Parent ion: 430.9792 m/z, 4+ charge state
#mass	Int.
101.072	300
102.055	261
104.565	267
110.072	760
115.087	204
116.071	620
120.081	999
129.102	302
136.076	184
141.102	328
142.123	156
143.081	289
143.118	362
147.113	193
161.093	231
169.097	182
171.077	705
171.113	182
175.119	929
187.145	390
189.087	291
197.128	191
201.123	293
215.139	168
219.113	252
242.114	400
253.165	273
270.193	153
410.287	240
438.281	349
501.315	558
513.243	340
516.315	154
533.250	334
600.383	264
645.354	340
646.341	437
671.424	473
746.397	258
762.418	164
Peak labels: 175.119 y1 +R, 533.250 y4 +TC(cam)P, 646.341 y5 +I, 270.193 b2 +LR, 438.281 b4 +PA, 645.354 b12^2, 253.165 b2-17, 410.287 a4, 102.055 imm. E, 110.072 imm. H
Peptide matches:
1. LRPALNEGSHITC(cam)PR (high, 90%)
Modifications: carbamidomethylation on C13
Formula: C72H121N25O22S
Share of listed intensity explained: 30%
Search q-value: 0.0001
From protein: Ribonuclease E (rne, A0A0H3LUC4)
Species: Bordetella bronchiseptica
Measured neutral mass: 1719.888 Da
Order not shown by the fragments: L1-R2, P3-A4, L5-H10, C13-P14

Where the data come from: The sample comes from Bordetella bronchiseptica. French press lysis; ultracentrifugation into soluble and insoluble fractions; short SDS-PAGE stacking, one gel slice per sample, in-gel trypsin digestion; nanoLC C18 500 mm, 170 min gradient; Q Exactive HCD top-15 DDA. Sample details: material: cells; medium: Stainer-Scholte medium. Cleavage enzyme: trypsin. Recorded on Q Exactive.